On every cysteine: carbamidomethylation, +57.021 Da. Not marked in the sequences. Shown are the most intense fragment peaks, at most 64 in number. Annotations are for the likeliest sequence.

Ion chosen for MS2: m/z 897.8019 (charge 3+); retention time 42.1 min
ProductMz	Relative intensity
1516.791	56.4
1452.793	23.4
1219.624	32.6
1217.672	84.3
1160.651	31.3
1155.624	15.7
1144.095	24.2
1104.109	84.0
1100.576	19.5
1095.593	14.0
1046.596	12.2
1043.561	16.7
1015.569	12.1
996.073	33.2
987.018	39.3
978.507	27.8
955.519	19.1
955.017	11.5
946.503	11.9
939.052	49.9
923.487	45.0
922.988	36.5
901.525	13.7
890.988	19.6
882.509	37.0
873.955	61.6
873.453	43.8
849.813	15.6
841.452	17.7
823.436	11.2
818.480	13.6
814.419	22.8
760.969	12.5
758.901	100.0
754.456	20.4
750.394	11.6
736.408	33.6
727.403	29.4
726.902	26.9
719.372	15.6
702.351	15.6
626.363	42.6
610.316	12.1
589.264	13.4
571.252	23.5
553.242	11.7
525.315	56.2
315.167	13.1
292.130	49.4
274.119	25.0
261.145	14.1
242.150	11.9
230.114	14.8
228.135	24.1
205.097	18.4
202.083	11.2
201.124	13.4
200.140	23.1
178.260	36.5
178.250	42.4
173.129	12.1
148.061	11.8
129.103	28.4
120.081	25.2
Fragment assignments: 525.315 is y_5 | 626.363 is y_6 +T | 754.456 is y_7 +K | 901.525 is y_8 +F | 1015.569 is y_9 +N | 1219.624 is y_11 +GM(ox) | 610.316 is y_11++ | 1516.791 is y_14 +PTV | 758.901 is y_14++ | 873.453 is y_16++ +TQ | 922.988 is y_17++ +V | 987.018 is y_18++ +Q | 1043.561 is y_19++ +L | 1100.576 is y_20++ +N | 1144.095 is y_21++ +S | 205.097 is b_2 +FG | 292.130 is b_3 +S | 719.372 is b_7 | 946.503 is b_9 +QV | 1155.624 is y_11-CH4SO | 1452.793 is y_14-CH4SO | 726.902 is y_14-CH4SO++ | 750.394 is y_14-NH3++ | 814.419 is y_15-NH3++ | 841.452 is y_16-CH4SO++ | 890.988 is y_17-CH4SO++ | 955.017 is y_18-CH4SO++ | 978.507 is y_18-NH3++ | 274.119 is b_3-H2O | 589.264 is b_6-NH3 | 702.351 is b_7-NH3 | 173.129 is SL-CO internal | 200.140 is NL-CO internal | 201.124 is SL internal | 202.083 is SN internal | 228.135 is NL internal | 230.114 is TQ internal | 242.150 is LQ internal | 315.167 is LSN internal | 120.081 is imm(F) | 727.403 is y_14-CH4SO++ isotope | 873.955 is y_16++ isotope | 923.487 is y_17++ isotope | 955.519 is y_18-CH4SO++ isotope
Best match: FGSLSNLQVTQPTVGM(ox)NFKTPRGPV
Confidence in the match: 0.99
Modifications: oxidation on M16 | Protein's organism: Homo sapiens | Peptide ends: one end was not made by the enzyme | Residues the ladder does not order: F1-G2, T10-Q11, P12-V14, G15-M16, P21-V25

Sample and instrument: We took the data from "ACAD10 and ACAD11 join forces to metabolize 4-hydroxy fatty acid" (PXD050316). The sample is from Homo sapiens. The sample: material: cell lysate affinity pull-down; extract: anti-HA pull-down. The protease here was Glu-C. Fragmentation: HCD; instrument: Orbitrap Fusion Lumos.